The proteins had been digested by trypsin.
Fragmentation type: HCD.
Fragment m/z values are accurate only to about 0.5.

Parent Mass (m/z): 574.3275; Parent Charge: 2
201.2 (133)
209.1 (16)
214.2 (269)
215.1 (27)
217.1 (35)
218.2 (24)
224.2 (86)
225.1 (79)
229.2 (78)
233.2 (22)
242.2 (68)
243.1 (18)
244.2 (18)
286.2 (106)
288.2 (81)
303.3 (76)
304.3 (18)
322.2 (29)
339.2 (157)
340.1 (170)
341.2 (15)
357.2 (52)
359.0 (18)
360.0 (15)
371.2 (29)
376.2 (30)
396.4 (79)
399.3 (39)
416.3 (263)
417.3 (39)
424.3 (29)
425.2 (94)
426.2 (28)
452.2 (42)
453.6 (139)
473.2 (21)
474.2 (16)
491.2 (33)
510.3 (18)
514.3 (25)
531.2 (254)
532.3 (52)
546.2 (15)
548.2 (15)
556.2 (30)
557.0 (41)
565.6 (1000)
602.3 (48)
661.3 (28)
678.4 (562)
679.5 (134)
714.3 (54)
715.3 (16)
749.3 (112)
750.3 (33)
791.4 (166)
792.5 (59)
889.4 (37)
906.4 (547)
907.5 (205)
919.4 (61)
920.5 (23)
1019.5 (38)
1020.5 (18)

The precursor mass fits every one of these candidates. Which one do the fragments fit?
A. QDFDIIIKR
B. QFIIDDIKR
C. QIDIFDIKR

Option C.

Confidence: 0.99
Assigned peaks: 214.2 a2 | 224.2 b2-H2O | 242.2 b2 | 286.2 y2-NH3 | 303.3 y2 | 339.2 b3-H2O | 340.1 b3-NH3 | 357.2 b3 | 396.4 y6++ | 399.3 y3-NH3 | 416.3 y3 | 417.3 y3 isotope | 452.2 b4-H2O | 453.6 y7++ | 514.3 y4-NH3 | 531.2 y4 | 532.3 y4 isotope | 565.6 precursor-H2O++ | 661.3 y5-NH3 | 678.4 y5 | 679.5 y5 isotope | 714.3 b6-H2O | 791.4 y6 | 792.5 y6 isotope | 889.4 y7-NH3 | 906.4 y7 | 907.5 y7 isotope | 1019.5 y8 | 1020.5 y8 isotope